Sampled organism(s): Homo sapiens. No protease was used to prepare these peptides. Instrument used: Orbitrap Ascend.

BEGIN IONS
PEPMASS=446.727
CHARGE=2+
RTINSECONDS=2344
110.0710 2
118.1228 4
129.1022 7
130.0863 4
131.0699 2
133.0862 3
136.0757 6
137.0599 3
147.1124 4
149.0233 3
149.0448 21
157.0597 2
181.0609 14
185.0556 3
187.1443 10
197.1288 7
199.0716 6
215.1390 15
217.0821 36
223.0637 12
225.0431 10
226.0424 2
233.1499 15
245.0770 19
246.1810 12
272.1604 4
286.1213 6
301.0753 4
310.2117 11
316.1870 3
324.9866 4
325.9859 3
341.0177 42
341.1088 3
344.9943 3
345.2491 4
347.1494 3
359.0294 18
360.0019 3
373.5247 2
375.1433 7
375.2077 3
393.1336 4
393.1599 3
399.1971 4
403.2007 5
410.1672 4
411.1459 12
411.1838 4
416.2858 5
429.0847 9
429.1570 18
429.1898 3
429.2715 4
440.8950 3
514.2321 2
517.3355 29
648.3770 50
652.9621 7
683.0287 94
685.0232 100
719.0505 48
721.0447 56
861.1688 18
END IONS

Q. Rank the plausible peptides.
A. DEMTAVVK
ID confidence: 0.99
Other contenders: none

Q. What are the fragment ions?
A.
129.1022 y1-H2O
130.0863 y1-NH3
147.1124 y1
217.0821 a2
245.0770 b2
246.1810 y2
345.2491 y3
416.2858 y4
517.3355 y5
648.3770 y6

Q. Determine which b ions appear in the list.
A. b2.

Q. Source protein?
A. Transcription factor Sp1 (SP1, P08047), residues 9 to 16.

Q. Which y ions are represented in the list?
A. y1, y2, y3, y4, y5 and y6.

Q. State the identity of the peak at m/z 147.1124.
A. m/z: 147.1124 | Ion: y1 | Description: the last residue (K), charge 1+